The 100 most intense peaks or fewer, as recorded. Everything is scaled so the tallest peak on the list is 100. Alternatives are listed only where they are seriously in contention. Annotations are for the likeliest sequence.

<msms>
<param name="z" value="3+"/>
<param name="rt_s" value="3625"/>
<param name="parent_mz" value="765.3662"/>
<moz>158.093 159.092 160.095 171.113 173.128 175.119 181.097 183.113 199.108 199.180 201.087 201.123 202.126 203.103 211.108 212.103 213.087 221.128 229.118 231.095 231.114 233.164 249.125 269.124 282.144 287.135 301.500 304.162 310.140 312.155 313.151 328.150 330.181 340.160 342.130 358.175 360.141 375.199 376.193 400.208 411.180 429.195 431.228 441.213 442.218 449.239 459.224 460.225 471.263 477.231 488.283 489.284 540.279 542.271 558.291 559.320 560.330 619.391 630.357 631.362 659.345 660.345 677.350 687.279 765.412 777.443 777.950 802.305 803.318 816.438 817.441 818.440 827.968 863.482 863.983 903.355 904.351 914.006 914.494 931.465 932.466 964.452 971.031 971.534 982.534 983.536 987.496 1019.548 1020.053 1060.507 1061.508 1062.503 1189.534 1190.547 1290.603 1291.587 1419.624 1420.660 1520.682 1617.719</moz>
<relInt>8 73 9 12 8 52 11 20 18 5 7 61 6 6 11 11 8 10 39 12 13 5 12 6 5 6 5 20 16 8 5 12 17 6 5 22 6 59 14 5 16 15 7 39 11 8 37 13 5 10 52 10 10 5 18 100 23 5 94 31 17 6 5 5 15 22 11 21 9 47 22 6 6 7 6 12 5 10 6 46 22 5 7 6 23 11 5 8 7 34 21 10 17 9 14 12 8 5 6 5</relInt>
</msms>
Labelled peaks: y1 175.119 | y2 304.162 | y3 375.199 | y4 488.283 | y5 559.320 | y6 630.357 | y7 816.438 | y8 931.465 | y9 1060.507 | y11 1290.603 | y12 1419.624 | y13 1520.682 | b2 229.118 | b4 477.231 | b6 677.350 | y1-17 158.093 | y2-17 287.135 | y4-17 471.263 | y7-17^2 400.208 | b2-18 211.108 | b3-18 358.175 | b4-18 459.224 | b5-18 558.291 | b6-18 659.345 | a2 201.123 | a4 449.239 | int(TP-28) 171.113 | int(TP-18) 181.097 | int(TP) 199.108 | int(AE) 201.087 | int(FT-28) 221.128 | int(FT-18) 231.114 | int(FT) 249.125 | int(PTE-18) 310.140 | int(PTE) 328.150 | int(ETE-18) 342.130 | int(ETE) 360.141 | int(TPTE) 429.195 | int(PTETEE) 687.279 | Imm-W 159.092 | Imm-W iso1 160.095 | a2 iso1 202.126 | b4-18 iso1 460.225 | y4 iso1 489.284 | y6 iso1 631.362 | b6-18 iso1 660.345 | y7 iso1 817.441 | y7 iso2 818.440 | y8 iso1 932.466 | y9 iso1 1061.508 | y9 iso2 1062.503
Likeliest peptide: EVFTVTPTETEEDWAAIAER
Match confidence: 99%
Modifications: none; Molecular formula: C101H152N24O37; Precursor error: +0.8 ppm; Explained intensity: 69%; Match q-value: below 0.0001; Measured neutral mass: 2293.077 Da; Residues the ladder does not order: E1-V2, F3-T4, V5-T6, T10-E11

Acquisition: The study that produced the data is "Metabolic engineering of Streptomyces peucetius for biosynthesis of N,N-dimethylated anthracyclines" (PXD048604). The biological material was derived from Streptomyces peucetius subsp. caesius. The protease used was trypsin. Fragmentation was carried out by HCD, with Q Exactive HF as the instrument.